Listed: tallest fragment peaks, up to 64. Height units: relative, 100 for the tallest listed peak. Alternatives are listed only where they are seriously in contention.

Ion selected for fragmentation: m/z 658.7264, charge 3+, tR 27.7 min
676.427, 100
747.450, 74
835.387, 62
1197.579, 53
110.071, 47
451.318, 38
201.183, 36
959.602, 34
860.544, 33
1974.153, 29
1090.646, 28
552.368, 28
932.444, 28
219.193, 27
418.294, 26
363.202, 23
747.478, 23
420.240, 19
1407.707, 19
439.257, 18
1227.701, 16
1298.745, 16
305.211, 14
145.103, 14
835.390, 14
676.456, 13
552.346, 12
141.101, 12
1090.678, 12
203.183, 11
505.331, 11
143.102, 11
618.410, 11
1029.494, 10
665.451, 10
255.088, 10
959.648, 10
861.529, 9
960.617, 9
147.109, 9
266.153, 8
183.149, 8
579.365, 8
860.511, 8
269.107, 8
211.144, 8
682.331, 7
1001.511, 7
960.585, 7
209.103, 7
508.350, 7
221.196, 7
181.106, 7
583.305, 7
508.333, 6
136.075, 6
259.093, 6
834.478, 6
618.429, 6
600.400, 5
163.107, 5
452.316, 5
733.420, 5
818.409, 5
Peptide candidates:
* [iTRAQ8plex]-LSIEIVMHAPAGK[iTRAQ8plex] | very strong
Mods: an iTRAQ 8-plex tag on the N-terminus and an iTRAQ 8-plex tag on K13 | Elemental formula: C75[13C]14H152N22[15N]2O23S | Calculated monoisotopic mass: 1973.1593 Da | Precursor mass error: -1.0 ppm | Bond coverage: 11 of 12 | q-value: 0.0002 | Protein: Bet v I/Major latex protein domain-containing protein (Ahy_A08g040489, A0A445BZQ8) | Position in protein: 7-19 | Organism: Arachis hypogaea | Observed mass: 1973.157 Da | Order not shown by the fragments: P10-A11
Peak assignments: 110.07 imm(H), 181.11 int(HA-28), 209.10 int(HA), 269.11 int(MH), 305.21 whole tag, 418.29 b1, 451.32 y1, 505.33 b2, 508.33 y2, 600.40 b3-18, 618.41 b3, 676.43 y4, 747.45 b4, 747.48 y5, 860.54 b5, 959.60 b6, 1090.65 b7, 1227.70 b8, 1298.75 b9, 1974.15 parent
Apparently also in the isolation window: [iTRAQ8plex]-DYHDPPPAPLIDAEELTK[iTRAQ8plex] [z=4] - 552.37 y2, 583.31 b2, 665.45 y3, 835.39 b4, 932.44 b5, 1029.49 b6, 1197.58 b8, 1407.71 b10

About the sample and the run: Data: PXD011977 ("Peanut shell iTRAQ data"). The sample material stems from Arachis hypogaea. The sample: run type: fraction series; material: shell; extract: high-pH reversed-phase peptide fraction; itraq channels: mixed treatment conditions. Peptides were produced with trypsin as the protease. Mass spectrometer used: TripleTOF 5600.